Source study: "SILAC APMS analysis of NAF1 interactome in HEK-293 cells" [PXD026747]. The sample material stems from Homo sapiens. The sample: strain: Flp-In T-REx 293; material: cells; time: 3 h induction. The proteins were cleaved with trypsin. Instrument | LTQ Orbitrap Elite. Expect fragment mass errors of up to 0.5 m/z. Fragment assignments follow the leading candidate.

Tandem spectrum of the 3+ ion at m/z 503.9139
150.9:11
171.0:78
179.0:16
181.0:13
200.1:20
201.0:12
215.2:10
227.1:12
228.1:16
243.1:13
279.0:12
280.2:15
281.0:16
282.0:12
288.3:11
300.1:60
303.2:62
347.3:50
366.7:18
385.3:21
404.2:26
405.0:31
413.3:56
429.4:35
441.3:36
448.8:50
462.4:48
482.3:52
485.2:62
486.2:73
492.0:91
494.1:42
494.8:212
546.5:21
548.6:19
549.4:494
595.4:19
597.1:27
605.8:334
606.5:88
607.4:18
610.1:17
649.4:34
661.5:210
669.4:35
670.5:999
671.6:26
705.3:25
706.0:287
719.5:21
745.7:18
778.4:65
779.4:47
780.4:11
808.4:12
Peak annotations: {"y4": 546.5, "y5^2 +F": 347.3, "y7^2 +DD": 462.4, "y9^2 +SS": 549.4, "y10^2 +L": 605.8, "y11^2 +E": 670.5, "y12^2 +A": 706.0, "b2 +VA": 171.0, "b3 +E": 300.1, "b4 +L": 413.3, "y11-H2O^2": 661.5, "b5-H2O": 482.3}
ID: VAELSSDDFHLDR[+6.0201], 99%
Matched intensity: 65%
Bond coverage: 7 of 12
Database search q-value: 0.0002
Source protein: Golgi apparatus protein 1 (GLG1, Q92896)
Residues: 298-310
Neutral mass: 1508.720 Da
Order not fixed by the main ion series: H10-R13